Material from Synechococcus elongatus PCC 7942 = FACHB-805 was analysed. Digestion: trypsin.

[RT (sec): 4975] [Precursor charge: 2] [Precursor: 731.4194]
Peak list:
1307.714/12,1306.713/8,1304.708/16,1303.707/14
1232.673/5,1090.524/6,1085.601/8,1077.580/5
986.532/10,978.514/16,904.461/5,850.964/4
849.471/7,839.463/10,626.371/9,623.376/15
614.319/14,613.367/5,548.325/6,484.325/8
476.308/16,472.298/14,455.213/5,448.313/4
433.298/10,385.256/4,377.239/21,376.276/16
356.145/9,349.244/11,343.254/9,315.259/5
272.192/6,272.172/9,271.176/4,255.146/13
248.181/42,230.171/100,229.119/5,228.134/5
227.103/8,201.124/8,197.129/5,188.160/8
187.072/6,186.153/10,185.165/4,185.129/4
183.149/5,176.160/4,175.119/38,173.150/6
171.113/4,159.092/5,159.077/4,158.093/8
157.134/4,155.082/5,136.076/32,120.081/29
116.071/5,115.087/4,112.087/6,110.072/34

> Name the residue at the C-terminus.
R (arginine).

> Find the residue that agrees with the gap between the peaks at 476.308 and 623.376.
Peak-to-peak difference 147.068; matches phenylalanine (F), residue mass 147.068.

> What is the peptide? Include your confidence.
(+229.16)-FVFPEEVLPR
Posterior probability: 99%
Other contenders: nothing close

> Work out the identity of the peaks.
112.087  imm R-NH3
120.081  imm F
158.093  y1-NH3
175.119  y1
230.171  tag ion
255.146  y2-NH3
272.172  y2
349.244  a1
356.145  int(PEE)
377.239  b1
385.256  y3
448.313  a2
455.213  int(PEEV)
476.308  b2
484.325  y4
613.367  y5
623.376  b3
839.463  y7
849.471  b5
978.514  b6
986.532  y8
1077.580  b7
1085.601  y9